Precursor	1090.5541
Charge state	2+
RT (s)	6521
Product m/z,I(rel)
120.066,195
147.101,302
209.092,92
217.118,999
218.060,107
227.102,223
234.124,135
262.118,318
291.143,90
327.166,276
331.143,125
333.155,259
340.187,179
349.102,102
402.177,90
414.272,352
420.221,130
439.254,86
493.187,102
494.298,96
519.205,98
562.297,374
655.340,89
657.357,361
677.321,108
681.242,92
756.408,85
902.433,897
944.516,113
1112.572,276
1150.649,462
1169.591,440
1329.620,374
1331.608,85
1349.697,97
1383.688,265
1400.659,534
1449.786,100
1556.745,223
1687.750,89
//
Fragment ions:
1383.688,y13
327.166,b4
1349.697,b17
Best match: PGATAGAAGAAPAASARPSWLGDR isolated at M+1
Est. probability: 0.20
Other contenders: EYPELVVFHDHIASQ[Deamidated]PGIK, probability 0.05; something else, probability 0.75
Observed mass: 2179.094 Da (M+1 peak)

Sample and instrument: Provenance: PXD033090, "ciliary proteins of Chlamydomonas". In terms of species, the sample is from Chlamydomonas reinhardtii. Recorded for this sample: strain: 21gr (CC-1690, mt+); genotype: wild type; material: cilia. Cleaved with trypsin. The fragmentation method was HCD, and the measurements were made on Q Exactive HF.